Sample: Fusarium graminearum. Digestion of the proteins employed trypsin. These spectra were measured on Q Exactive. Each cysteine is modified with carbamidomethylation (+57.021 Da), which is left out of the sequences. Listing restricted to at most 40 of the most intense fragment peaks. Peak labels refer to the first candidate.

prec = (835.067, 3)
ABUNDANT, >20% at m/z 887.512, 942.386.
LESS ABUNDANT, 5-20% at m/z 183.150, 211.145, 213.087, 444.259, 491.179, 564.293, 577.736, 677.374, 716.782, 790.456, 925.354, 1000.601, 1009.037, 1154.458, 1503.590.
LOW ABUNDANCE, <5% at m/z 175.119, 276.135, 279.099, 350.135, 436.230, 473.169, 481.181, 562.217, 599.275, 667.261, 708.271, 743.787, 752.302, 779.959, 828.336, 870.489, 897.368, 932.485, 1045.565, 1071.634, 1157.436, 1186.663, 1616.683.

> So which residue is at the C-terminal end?
That is arginine (R).

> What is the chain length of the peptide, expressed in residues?
Peptide length = 20 residues.

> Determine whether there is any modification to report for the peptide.
No modification to report.

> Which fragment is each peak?
y1+ +R (175.12); y3+ +NF (436.23); y4+ +Q (564.29); y5+ +L (677.37); y6+ +L (790.46); y7+ +P (887.51); y7++ (444.26); y8+ +L (1000.60); y9+ +A (1071.63); y10+ +D (1186.66); b2+ +FQ (276.14); b4+ +WH (599.28); b6+ +ND (828.34); b7+ +N (942.39); b9+ +PD (1154.46); b9++ (577.74); b11++ +YD (716.78); b12+ +A (1503.59); b12++ (752.30); b13+ +L (1616.68); y7-NH3+ (870.49); b7-NH3+ (925.35); b11-NH3++ (708.27); b12-NH3++ (743.79); LP-CO internal (183.15); LP internal (211.15); PD internal (213.09); DY internal (279.10); YDA internal (350.14); HNDN internal (481.18); PDYD internal (491.18); PDYDA internal (562.22)

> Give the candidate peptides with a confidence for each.
FQWHNDNPDYDALPLLQNFR, probability 99%